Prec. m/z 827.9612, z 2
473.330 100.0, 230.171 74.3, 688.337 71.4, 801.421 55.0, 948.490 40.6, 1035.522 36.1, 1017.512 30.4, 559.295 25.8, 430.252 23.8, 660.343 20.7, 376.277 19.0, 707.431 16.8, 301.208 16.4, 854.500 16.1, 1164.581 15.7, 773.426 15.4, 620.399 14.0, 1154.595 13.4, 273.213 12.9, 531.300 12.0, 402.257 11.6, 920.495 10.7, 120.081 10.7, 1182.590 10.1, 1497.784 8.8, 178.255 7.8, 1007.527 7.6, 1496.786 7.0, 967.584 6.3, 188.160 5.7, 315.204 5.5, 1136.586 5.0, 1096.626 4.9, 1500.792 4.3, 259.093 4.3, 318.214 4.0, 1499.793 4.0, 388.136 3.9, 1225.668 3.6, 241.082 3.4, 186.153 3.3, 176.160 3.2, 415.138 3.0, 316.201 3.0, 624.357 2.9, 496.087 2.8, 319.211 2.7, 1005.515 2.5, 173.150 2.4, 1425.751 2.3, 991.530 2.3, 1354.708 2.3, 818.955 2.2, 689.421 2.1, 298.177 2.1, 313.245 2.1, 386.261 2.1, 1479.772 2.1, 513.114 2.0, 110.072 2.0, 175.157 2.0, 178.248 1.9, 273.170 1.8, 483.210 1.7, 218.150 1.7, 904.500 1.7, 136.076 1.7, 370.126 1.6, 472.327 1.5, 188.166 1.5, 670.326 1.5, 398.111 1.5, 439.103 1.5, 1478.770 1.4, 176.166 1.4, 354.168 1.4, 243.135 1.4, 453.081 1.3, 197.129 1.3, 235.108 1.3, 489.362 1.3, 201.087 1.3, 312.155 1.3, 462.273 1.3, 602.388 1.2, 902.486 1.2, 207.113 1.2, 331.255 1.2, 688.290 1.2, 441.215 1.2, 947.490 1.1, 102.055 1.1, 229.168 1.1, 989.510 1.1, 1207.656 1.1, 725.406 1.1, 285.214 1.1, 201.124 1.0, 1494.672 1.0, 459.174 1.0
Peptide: [TMT6plex]-AEEELFSFPK[TMT6plex]
Confidence: confident
PTMs: a TMT 6/10/11-plex tag on the N-terminus and a TMT 6/10/11-plex tag on K10
Chemical formula: C72[13C]8H121N13[15N]2O22
Theoretical neutral mass: 1653.9020 Da
Matched intensity: 84%
Explained peaks: 102.055 -> imm. E | 120.081 -> imm. F | 207.113 -> internal-FS-CO | 230.171 -> intact tag | 235.108 -> internal-FS | 241.082 -> internal-EE-H2O | 243.135 -> internal-EL | 259.093 -> internal-EE | 273.213 -> a1 | 301.208 -> b1 | 370.126 -> internal-EEE-H2O | 376.277 -> y1 | 388.136 -> internal-EEE | 402.257 -> a2 | 430.252 -> b2 | 473.330 -> y2 | 531.300 -> a3 | 559.295 -> b3 | 602.388 -> y3-H2O | 620.399 -> y3 | 660.343 -> a4 | 670.326 -> b4-H2O | 688.337 -> b4 | 689.421 -> y4-H2O | 707.431 -> y4 | 773.426 -> a5 | 801.421 -> b5 | 818.955 -> parent-H2O++ | 854.500 -> y5 | 920.495 -> a6 | 948.490 -> b6 | 967.584 -> y6 | 1007.527 -> a7 | 1017.512 -> b7-H2O | 1035.522 -> b7 | 1096.626 -> y7 | 1154.595 -> a8 | 1164.581 -> b8-H2O | 1182.590 -> b8 | 1207.656 -> y8-H2O | 1225.668 -> y8 | 1354.708 -> y9

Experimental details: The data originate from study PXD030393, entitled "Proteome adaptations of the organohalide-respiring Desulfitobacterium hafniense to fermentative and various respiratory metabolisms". The biological source of the sample is Desulfitobacterium hafniense DCB-2. Sample conditions: strain: DCB-2; material: cells; extract: OFF-Gel peptide fraction; fraction: 01. Peptides were produced with trypsin as the protease. How were the spectra acquired? On Orbitrap Fusion Lumos, using HCD.